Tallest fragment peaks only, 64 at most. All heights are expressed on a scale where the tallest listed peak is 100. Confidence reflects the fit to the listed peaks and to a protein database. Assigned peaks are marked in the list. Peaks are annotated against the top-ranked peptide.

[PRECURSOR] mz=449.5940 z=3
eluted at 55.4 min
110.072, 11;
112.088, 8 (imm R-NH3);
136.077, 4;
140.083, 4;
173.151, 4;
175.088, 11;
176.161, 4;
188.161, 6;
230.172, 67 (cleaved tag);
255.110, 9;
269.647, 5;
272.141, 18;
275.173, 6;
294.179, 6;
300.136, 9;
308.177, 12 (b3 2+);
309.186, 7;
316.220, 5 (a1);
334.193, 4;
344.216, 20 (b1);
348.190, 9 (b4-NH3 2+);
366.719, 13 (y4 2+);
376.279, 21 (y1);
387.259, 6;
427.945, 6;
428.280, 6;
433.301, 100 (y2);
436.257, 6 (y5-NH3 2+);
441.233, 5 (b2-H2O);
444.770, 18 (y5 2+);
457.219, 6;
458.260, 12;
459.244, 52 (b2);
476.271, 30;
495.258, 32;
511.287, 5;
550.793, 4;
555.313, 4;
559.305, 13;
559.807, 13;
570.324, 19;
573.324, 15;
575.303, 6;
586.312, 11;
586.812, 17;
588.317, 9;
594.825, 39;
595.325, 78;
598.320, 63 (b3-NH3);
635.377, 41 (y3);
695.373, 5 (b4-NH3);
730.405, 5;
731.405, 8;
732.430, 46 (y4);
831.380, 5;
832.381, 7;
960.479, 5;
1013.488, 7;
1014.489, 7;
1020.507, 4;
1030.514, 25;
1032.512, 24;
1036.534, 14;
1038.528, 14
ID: (tmt)-NDRPW(ox)GK(tmt) 0.90
Chemical formula: C54[13C]8H97N15[15N]2O16
Share of listed intensity explained: 46%
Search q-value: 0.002
Organism: Desulfitobacterium hafniense
Observed mass: 1345.760 Da
Stretches of unproven order: none

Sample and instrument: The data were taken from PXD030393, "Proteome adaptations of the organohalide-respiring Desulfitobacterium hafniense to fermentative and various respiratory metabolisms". The sample under study is from Desulfitobacterium hafniense DCB-2. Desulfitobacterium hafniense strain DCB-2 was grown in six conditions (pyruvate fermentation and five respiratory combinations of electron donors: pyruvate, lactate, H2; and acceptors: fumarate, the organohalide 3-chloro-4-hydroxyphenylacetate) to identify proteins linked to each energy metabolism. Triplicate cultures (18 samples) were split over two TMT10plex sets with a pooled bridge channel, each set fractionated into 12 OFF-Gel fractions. Conditions of this sample: strain: DCB-2; material: cells; extract: OFF-Gel peptide fraction; fraction: 12. Peptides were generated by digestion with trypsin. Data were collected with HCD fragmentation on Orbitrap Fusion Lumos.